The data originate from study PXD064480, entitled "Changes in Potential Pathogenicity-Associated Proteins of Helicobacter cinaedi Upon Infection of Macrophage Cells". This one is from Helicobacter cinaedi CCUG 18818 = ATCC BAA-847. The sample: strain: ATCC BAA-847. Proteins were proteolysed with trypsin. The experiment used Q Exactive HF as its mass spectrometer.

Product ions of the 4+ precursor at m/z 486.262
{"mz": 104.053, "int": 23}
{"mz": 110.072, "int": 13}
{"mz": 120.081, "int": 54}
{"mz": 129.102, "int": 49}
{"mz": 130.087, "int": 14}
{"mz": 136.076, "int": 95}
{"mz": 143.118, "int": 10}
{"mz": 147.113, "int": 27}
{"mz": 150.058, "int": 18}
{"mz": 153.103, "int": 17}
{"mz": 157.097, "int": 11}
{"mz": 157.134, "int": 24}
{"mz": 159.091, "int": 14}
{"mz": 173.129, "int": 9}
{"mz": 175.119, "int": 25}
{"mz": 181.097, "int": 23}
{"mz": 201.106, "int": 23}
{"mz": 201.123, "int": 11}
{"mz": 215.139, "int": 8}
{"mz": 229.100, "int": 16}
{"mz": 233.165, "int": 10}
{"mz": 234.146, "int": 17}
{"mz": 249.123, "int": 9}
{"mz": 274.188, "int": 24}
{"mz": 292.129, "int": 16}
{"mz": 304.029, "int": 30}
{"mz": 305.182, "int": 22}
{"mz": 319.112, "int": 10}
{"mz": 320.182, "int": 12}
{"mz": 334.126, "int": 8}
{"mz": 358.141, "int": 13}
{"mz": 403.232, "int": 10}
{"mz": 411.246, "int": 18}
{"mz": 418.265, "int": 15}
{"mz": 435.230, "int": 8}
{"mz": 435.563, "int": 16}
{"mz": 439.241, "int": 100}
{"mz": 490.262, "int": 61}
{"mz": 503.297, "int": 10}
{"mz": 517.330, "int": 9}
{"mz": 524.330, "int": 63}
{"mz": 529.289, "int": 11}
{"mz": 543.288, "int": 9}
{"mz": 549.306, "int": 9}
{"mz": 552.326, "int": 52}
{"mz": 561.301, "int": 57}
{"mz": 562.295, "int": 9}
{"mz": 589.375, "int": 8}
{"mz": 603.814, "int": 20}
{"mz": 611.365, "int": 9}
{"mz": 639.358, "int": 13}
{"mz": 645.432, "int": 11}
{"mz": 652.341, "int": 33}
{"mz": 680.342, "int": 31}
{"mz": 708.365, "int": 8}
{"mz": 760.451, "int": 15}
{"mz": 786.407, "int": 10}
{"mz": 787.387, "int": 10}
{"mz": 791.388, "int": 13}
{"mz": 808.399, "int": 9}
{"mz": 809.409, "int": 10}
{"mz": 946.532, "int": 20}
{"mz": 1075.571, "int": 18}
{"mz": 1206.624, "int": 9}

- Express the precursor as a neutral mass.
  Computed: 1941.019 Da. Method: (m/z − 1.00728) × 4.

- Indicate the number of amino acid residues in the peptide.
  The peptide is 18 residues long.

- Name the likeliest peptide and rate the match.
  {"RPAGGISPMEWDKVIGTK": "99%"}

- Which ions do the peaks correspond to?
  104.053,imm(M)
129.102,y1-H2O
130.087,y1-NH3
147.113,y1
159.091,imm(W)
201.123,y4-NH3²⁺
305.182,y3
320.182,b7²⁺
358.141,int. PME
411.246,a5
418.265,y4
435.230,y11³⁺
439.241,b5
517.330,y5
524.330,a6
529.289,y9-H2O²⁺
552.326,b6
603.814,y10²⁺
611.365,a7
639.358,b7
645.432,y6
652.341,y11²⁺
760.451,y7
809.409,y15²⁺
946.532,y8
1075.571,y9
1206.624,y10

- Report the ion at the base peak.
  Peak at m/z 439.241, assigned b5: the first 5 residues (RPAGG), charge 1+.

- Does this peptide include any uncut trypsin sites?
  Total missed: 1 (after K13).